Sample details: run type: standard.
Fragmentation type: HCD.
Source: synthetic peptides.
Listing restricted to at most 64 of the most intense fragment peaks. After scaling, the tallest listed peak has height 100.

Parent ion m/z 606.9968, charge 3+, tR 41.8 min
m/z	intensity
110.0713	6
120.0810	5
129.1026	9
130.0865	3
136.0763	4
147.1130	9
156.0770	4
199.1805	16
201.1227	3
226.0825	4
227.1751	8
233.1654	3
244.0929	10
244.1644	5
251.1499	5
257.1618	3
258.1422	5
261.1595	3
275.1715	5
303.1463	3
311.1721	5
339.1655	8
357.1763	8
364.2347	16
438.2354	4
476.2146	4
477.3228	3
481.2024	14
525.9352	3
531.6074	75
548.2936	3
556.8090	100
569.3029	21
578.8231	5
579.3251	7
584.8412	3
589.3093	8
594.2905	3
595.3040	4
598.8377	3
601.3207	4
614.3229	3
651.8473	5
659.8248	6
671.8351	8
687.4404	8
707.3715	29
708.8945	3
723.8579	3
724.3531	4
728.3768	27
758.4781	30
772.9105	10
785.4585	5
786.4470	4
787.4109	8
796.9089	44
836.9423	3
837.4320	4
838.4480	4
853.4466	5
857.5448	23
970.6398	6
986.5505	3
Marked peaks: immonium H 110.0713, y1-18 129.1026, y1-17 130.0865, immonium Y 136.0763, y1 147.1130, a2 199.1805, b2 227.1751, internal-LH 251.1499, y2-18 257.1618, y2-17 258.1422, y2 275.1715, b3 364.2347, b4 477.3228, internal-HIDD 481.2024, y12(3+) 531.6074, y8-17(2+) 548.2936, y8(2+) 556.8090, y13(3+) 569.3029, prec-17(3+) 601.3207, y9(2+) 614.3229, b10(2+) 651.8473, y10(2+) 671.8351, b6 707.3715, y11(2+) 728.3768, b12(2+) 772.9105, y12(2+) 796.9089, b13(2+) 836.9423, y13(2+) 853.4466
Call: ILHIDDIRYYIEQK, very strong
Mods: none
Calculated monoisotopic mass: 1817.9676 Da
Matched intensity: 67%